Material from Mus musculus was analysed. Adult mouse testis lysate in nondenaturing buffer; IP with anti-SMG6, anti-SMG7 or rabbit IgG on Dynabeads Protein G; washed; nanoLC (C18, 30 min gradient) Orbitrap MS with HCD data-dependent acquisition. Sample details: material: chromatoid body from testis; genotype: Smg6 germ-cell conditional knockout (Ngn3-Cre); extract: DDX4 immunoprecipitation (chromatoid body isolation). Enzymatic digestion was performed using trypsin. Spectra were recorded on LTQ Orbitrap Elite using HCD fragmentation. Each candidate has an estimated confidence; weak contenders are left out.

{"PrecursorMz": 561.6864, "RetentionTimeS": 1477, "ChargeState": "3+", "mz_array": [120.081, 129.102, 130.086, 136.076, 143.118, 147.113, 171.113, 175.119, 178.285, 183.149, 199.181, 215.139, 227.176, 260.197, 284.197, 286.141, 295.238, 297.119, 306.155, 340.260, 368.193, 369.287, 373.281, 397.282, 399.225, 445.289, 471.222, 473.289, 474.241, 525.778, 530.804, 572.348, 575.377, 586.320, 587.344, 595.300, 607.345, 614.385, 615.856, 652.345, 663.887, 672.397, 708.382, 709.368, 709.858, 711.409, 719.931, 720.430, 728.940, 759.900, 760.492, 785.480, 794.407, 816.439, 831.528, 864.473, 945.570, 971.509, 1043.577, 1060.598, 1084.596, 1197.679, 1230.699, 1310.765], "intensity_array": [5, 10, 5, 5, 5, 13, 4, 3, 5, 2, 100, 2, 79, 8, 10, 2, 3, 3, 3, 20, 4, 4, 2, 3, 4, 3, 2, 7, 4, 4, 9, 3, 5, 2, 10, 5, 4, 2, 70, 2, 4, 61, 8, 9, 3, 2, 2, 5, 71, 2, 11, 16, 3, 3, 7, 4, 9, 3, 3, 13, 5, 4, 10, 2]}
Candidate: ILLLGLDNAGKTTLLK
Certainty: very strong
Modifications: none
Formula: C77H139N19O22
Calculated mass: 1682.0342 Da
Error: +1.9 ppm
Intensity explained: 84%
Cleavages seen: 13 of 15
Source protein: ADP-ribosylation factor-like protein 3 (Arl3, Q9WUL7)
Position in protein: 20-35
Measured neutral mass: 1682.037 Da
Matched peaks: 129.102 = y1-H2O, 130.086 = y1-NH3, 143.118 = int. LG-CO, 147.113 = y1, 171.113 = int. LG, 199.181 = a2, 215.139 = int. TL, 227.176 = b2, 260.197 = y2, 284.197 = int. LLG, 286.141 = int. GLD, 340.260 = b3, 373.281 = y3, 397.282 = int. LLLG, 399.225 = int. LGLD, 473.289 = y9++, 530.804 = y10++, 575.377 = y5, 587.344 = y11++, 607.345 = y12-NH3++, 615.856 = y12++, 663.887 = y13-NH3++, 672.397 = y13++, 719.931 = y14-H2O++, 720.430 = y14-NH3++, 728.940 = y14++, 760.492 = y7, 785.480 = y15++, 831.528 = y8, 945.570 = y9, 1043.577 = y10-NH3, 1060.598 = y10, 1230.699 = y12, 1310.765 = b13